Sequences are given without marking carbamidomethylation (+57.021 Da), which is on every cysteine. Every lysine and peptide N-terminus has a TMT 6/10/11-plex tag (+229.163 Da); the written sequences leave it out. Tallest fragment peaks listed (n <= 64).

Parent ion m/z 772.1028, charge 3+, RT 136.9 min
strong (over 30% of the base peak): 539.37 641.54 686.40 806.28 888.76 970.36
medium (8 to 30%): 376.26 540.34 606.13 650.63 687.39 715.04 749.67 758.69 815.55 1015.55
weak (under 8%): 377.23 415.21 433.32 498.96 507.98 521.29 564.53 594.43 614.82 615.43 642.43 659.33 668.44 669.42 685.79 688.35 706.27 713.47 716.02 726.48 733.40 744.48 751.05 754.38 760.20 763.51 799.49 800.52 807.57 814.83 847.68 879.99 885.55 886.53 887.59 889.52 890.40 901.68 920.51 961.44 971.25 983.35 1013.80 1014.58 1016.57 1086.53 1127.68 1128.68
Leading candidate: APESVSTIITAESIFYK
Match probability: 0.99
Elemental formula: C101[13C]8H174N20[15N]2O32
Theoretical neutral mass: 2313.2874 Da
Explained intensity: 80%
Bond coverage: 10 of 16
Measured neutral mass: 2313.287 Da
Residues the ladder does not order: A1-V5, S6-I8
Peak labels:
mz,ion
806.28,b14-H2O++
888.76,b15++
686.40,y3
641.54,b11-H2O++
539.37,y2
970.36,b16++
749.67,b13-H2O++ or y11-NH3++
715.04,b12++
687.39,y3 isotope
376.26,y1
758.69,b13++
650.63,b11++ or y9++
540.34,y2 isotope
606.13,b10-H2O++
1015.55,y6
799.49,y4
1127.68,b9
1014.58,b8
614.82,b10++
886.53,y5
668.44,y3-H2O
887.59,y5 isotope
1128.68,b9 isotope
1016.57,y6 isotope
507.98,b8++
377.23,y1 isotope
713.47,b5
669.42,y3-H2O isotope

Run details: The specimen is from Homo sapiens. Sample details: fraction: 17. The digestion used trypsin. Fragmentation by CID; spectra measured on Orbitrap Fusion Lumos. Expect fragment mass errors of up to 0.5 m/z.